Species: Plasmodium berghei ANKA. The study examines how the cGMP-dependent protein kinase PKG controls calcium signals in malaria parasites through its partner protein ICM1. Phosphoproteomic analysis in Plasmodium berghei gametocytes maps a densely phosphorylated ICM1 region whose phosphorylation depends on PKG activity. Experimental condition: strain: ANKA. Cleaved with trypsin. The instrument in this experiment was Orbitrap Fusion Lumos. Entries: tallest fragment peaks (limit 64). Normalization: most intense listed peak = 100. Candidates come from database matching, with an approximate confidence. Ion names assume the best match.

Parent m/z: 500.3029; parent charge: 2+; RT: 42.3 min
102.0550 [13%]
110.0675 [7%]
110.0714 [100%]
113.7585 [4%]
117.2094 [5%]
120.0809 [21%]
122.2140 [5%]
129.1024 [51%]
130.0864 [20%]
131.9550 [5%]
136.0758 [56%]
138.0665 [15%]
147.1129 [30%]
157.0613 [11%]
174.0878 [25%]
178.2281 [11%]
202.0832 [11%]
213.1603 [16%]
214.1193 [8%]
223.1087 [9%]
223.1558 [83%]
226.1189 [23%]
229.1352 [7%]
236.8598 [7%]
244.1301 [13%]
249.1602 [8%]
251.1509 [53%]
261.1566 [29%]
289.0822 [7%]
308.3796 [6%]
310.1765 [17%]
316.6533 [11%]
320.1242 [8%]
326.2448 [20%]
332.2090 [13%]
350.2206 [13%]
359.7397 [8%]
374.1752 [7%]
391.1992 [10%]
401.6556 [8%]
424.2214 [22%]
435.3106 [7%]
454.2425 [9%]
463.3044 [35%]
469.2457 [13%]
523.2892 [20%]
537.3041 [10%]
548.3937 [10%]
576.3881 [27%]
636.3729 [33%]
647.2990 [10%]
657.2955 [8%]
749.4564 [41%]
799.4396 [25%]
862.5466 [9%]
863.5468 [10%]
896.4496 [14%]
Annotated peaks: 147.1129 [y1+ +K]; 261.1566 [y2+ +N]; 424.2214 [y3+ +Y]; 537.3041 [y4+ +I]; 749.4564 [y6+ +VL]; 862.5466 [y7+ +I]; 251.1509 [b2+ +HI]; 350.2206 [b3+ +V]; 463.3044 [b4+ +L]; 576.3881 [b5+ +I]; 129.1024 [y1-H2O+]; 130.0864 [y1-NH3+]; 244.1301 [y2-NH3+]; 332.2090 [b3-H2O+]; 223.1558 [a2+]; 435.3106 [a4+]; 548.3937 [a5+]; 213.1603 [int(IV)]; 326.2448 [int(IVL)]; 391.1992 [int(IYN)]; 110.0714 [imm H]; 136.0758 [imm Y]; 863.5468 [y7+ isotope]
Sequences that fit: {"HIVLIYNK": "about even, 50%", "HLVLIYNK": "about even, 50%"}
Measured neutral mass: 998.591 Da